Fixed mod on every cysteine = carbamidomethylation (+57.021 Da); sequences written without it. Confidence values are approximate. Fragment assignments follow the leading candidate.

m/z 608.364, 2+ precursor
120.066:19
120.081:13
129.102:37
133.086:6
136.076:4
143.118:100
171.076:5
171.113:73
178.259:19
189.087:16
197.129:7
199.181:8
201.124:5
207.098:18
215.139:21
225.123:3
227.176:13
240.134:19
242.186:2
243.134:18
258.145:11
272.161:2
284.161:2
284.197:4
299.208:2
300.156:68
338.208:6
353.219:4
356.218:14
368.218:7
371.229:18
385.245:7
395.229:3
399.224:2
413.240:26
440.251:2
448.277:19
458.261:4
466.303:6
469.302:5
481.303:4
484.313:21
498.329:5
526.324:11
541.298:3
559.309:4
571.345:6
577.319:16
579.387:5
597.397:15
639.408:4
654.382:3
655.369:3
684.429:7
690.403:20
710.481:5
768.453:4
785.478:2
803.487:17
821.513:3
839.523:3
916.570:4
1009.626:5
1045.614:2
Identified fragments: 120.066 = y(1) | 143.118 = a(2) | 171.113 = b(2) | 189.087 = y(2)-18 | 199.181 = int IL-28 | 201.124 = int LS | 207.098 = y(2) | 215.139 = int IE-28 | 225.123 = int IE-18 | 227.176 = int IL | 240.134 = int EK-18 | 242.186 = int KL | 243.134 = int IE | 258.145 = int EK | 272.161 = a(3) | 300.156 = b(3) | 338.208 = int IEI-18 | 353.219 = int LEK-18 | 356.218 = int IEI | 371.229 = int LEK | 385.245 = a(4) | 395.229 = b(4)-18 | 413.240 = b(4) | 448.277 = y(4) | 458.261 = int EKLS | 469.302 = int IEIL | 484.313 = int LLEK | 498.329 = a(5) | 526.324 = b(5) | 559.309 = y(5)-18 | 571.345 = y(10)-17^2+ | 577.319 = y(5) | 639.408 = b(6) | 690.403 = y(6) | 768.453 = b(7) | 785.478 = y(7)-18 | 803.487 = y(7) | 916.570 = y(8) | 1009.626 = b(9) | 1045.614 = y(9)
Proposed peptide: GIEILLEKLST
Est. probability: 0.99
Competing matches: none found
PTMs: none; Monoisotopic mass: 1214.7122 Da; Cleavages seen: 8 of 10; From protein: Pumilio homolog 3 (PUM3, Q15397); Residues: 638-648; Observed mass: 1214.713 Da

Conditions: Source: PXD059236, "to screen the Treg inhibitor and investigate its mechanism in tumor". Origin (species): Homo sapiens. Conditions of this sample: strain: HEK293T expressing RUNX1-Clu-Myc; genotype: overexpression of RUNX1-Clu-Myc; treatment: MG132 then Lanatoside C; dose: MG132 5 µM; time: MG132 1 h, then Lanatoside C 6 h. Cleaved with trypsin. The instrument was Orbitrap Fusion Lumos, and the fragmentation method was HCD.